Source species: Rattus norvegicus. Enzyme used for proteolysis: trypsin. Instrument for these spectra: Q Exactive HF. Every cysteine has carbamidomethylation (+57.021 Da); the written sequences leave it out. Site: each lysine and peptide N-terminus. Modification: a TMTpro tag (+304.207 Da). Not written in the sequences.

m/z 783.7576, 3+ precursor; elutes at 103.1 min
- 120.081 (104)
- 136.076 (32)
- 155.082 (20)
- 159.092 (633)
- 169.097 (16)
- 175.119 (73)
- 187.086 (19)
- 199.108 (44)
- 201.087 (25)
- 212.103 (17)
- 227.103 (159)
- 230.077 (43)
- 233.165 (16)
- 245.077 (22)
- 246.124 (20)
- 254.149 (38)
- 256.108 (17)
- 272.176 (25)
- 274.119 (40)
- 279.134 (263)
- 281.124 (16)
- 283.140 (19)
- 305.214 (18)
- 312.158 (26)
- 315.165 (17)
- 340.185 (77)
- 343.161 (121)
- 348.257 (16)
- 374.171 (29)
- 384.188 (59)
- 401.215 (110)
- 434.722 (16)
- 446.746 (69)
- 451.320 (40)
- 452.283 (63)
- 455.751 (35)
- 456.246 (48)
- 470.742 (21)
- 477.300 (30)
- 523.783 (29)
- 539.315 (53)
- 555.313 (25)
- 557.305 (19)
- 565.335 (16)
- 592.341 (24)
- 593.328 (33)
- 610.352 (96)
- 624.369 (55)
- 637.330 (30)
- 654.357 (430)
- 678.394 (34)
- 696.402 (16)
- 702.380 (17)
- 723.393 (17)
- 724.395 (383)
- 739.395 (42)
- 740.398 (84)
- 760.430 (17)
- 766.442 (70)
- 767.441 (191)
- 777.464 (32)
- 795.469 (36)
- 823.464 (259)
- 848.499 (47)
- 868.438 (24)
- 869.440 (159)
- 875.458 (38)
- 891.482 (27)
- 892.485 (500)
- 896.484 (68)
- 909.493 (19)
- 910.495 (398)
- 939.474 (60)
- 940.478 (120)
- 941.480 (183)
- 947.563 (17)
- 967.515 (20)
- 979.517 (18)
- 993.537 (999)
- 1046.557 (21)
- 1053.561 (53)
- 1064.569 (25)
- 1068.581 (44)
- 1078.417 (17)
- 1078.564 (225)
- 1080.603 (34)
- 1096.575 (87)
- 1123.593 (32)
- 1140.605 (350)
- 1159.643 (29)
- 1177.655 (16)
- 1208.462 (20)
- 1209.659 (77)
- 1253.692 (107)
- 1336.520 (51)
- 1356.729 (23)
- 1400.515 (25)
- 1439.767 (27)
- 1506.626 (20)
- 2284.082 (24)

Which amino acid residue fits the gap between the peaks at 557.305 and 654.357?
Difference 97.052, in line with proline (P) (residue mass 97.053).

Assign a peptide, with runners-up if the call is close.
FSANVSWLFPELPGVPER
P(correct): 0.99

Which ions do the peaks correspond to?
120.08 [imm(F)], 155.08 [internal PG], 159.09 [imm(W)], 175.12 [y(1)], 199.11 [internal PE-CO], 227.10 [internal PE], 246.12 [internal SW-CO], 254.15 [internal PGV], 256.11 [internal SW-H2O], 274.12 [internal SW], 305.21 [tag ion], 340.19 [internal PEL], 374.17 [internal FPE], 384.19 [y(3)-NH3], 401.22 [y(3)], 452.28 [b(1)], 539.32 [b(2)], 557.31 [y(5)], 592.34 [b(3)-H2O], 593.33 [internal PELPGV], 610.35 [b(3)], 637.33 [y(6)-NH3], 654.36 [y(6)], 696.40 [a(4)], 724.40 [b(4)], 767.44 [y(7)], 795.47 [a(5)], 823.46 [b(5)], 892.49 [b(6)-H2O], 896.48 [y(8)], 910.50 [b(6)], 993.54 [y(9)], 1068.58 [a(7)], 1078.56 [b(7)-H2O], 1096.58 [b(7)], 1140.61 [y(10)], 1209.66 [b(8)], 1253.69 [y(11)], 1356.73 [b(9)], 1439.77 [y(12)]

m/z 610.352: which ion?
mz=610.352; ion=b(3); description=the first 3 residues (FSA), charge 1+

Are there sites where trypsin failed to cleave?
It has none.

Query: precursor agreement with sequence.
Calculation gives m/z 783.7569, hence an error of +0.9 ppm.

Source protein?
Putative hydroxypyruvate isomerase (Hyi, F1LZJ4), residues 6 to 23.